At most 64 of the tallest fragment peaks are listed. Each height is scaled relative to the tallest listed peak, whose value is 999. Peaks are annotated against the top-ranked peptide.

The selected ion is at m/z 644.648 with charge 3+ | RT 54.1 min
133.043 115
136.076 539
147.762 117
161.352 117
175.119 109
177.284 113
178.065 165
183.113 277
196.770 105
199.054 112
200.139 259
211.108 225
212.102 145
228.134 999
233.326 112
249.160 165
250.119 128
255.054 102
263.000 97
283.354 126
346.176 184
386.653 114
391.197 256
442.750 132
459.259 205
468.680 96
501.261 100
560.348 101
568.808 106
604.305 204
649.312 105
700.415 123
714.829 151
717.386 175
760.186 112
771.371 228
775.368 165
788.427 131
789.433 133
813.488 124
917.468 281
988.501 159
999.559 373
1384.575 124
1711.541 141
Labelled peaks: 604.31 [y5], 717.39 [y6], 788.43 [y7], 917.47 [y8], 988.50 [y9], 649.31 [y12++], 714.83 [y13++], 771.37 [y14++], 228.13 [b2], 391.20 [b3], 211.11 [b2-NH3], 200.14 [a2], 136.08 [imm Y], 789.43 [y7 isotope]
Leading candidate: LNYIMGDHAEALSNQQK 0.99
Chemical formula: C82H130N24O28S
Calculated mass: 1930.9207 Da
Intensity explained: 47%
Bonds covered: 9 of 16
Protein: Clustered mitochondria protein homolog (cluha, A0A8C4E7M5)
Position in protein: 1141-1157
Taxon: Dicentrarchus labrax
Measured neutral mass: 1930.922 Da

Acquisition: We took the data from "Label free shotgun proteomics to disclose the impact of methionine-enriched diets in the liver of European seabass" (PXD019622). Sample source (organism): Dicentrarchus labrax. Protein cleavage by trypsin. Note that the instrument was Q Exactive.